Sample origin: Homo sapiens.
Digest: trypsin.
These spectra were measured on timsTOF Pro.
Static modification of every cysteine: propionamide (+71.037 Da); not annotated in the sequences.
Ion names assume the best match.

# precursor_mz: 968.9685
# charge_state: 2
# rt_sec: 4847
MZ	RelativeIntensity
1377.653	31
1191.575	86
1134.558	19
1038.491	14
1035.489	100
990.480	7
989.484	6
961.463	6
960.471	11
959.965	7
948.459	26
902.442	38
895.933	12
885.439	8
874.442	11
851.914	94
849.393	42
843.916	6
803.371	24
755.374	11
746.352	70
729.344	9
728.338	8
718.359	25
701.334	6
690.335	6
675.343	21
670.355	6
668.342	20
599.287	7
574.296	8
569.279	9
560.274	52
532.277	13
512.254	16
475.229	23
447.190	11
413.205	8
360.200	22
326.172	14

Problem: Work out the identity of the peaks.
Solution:
  360.20 y3+ +GQR
  475.23 y4+ +D
  574.30 y5+ +V
  675.34 y6+ +T
  849.39 y7+ +C
  948.46 y8+ +V
  1035.49 y9+ +S
  1134.56 y10+ +V
  1191.58 y11+ +G
  1377.65 y12+ +W
  851.91 y15++ +PDL
  447.19 b4+
  560.27 b5+ +L
  746.35 b6+ +W
  803.37 b7+ +G
  902.44 b8+ +V
  989.48 b9+ +S
  728.34 b6-H2O+
  532.28 a5+
  718.36 a6+
  874.44 a8+
  959.97 precursor-H2O++
  326.17 int(PDL)
  413.21 int(SPDL)
  512.25 int(PDLW)
  668.34 int(PDLWGV)
  960.47 precursor-H2O++ M+1
  990.48 b9+ M+1

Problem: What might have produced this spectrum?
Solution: FSPDLWGVSVCTVDGQR
P(correct): 0.99
Competing matches: none

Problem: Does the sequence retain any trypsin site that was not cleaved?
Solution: No, none.